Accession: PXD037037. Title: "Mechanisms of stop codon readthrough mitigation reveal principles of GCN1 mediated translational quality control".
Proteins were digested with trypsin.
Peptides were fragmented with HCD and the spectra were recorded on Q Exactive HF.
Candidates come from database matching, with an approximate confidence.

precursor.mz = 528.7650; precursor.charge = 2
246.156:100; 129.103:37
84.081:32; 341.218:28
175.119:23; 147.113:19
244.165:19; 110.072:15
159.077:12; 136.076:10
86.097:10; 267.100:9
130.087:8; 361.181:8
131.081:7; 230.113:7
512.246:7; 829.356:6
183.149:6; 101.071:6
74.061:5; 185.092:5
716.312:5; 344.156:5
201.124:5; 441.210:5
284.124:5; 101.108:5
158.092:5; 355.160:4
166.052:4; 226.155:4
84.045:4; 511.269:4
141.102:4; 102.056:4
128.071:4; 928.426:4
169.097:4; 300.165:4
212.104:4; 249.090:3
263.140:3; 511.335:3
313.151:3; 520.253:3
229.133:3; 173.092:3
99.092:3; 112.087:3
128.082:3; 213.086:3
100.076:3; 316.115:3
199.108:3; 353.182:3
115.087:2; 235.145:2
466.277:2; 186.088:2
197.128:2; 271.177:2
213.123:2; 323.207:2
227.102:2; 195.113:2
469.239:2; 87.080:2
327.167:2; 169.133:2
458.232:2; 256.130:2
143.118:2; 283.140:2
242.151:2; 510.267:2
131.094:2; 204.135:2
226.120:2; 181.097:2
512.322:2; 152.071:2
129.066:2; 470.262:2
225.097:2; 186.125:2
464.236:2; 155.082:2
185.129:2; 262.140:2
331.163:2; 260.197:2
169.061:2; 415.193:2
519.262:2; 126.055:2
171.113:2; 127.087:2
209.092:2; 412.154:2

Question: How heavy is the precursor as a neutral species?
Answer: It is 1055.515 Da, since (m/z − 1.00728) × 2 gives that value.

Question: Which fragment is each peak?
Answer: y1 = 147.113, y2 = 244.165, y3 = 341.218, y4 = 470.262, y7 = 829.356, y8 = 928.426, b6 = 716.312, y1-H2O = 129.103, y1-NH3 = 130.087, y2-H2O = 226.155, y3-H2O = 323.207, a1 = 101.108, precursor-NH3²⁺ = 520.253, immonium E-H2O = 84.045, immonium K-NH3 = 84.081, immonium E = 102.056

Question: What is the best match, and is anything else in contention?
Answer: KVDDEEPPK
Certainty: 99%
Lower-ranked matches: none close

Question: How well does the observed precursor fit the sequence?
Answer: Theoretical m/z 528.7640; mass error +1.8 ppm.

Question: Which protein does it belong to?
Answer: DNA-directed RNA polymerase subunit (rpoa-1, G5ED21, Caenorhabditis elegans), residues 1205 to 1213.

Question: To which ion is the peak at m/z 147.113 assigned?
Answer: The annotation at m/z 147.113 is y1, which stands for the last residue (K), charge 1+.